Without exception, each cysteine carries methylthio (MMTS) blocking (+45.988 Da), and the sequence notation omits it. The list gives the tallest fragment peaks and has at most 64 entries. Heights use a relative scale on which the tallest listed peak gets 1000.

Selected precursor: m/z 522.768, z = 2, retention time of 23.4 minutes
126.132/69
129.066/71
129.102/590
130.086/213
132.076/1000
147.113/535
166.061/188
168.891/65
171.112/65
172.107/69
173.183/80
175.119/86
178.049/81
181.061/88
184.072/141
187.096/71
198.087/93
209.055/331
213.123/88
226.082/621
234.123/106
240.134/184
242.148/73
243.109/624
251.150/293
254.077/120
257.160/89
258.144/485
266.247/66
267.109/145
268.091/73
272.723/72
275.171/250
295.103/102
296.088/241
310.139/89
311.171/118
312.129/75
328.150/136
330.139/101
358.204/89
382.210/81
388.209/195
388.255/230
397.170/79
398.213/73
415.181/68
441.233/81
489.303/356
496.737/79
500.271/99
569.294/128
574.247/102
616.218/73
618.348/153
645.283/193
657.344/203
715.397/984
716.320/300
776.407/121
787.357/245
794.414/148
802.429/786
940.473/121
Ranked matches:
* NQSPETLQK (prob. 99%)
Mods: none
Calculated monoisotopic mass: 1043.5247 Da
Intensity explained: 52%
Bonds covered: 7 of 8
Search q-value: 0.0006
Source protein: DNA topoisomerase I (AXG93_1247s1150, A0A176WPS1)
Protein's organism: Marchantia polymorpha
Stretches of unproven order: N1-Q2
Annotation:
  147.11 y1 +K
  275.17 y2 +Q
  388.26 y3 +L
  489.30 y4 +T
  618.35 y5 +E
  715.40 y6 +P
  358.20 y6^2
  802.43 y7 +S
  243.11 b2 +NQ
  330.14 b3 +S
  129.10 y1-18
  130.09 y1-17
  257.16 y2-18
  258.14 y2-17
  226.08 b2-17
  312.13 b3-18
  242.15 internal-LQ
  310.14 internal-PET-18
  328.15 internal-PET
  415.18 internal-SPET
  441.23 internal-PETL
  569.29 internal-PETLQ

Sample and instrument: Sample source (organism): Marchantia polymorpha. For digestion, trypsin was used. Run on Orbitrap Exploris 480, fragmented with HCD.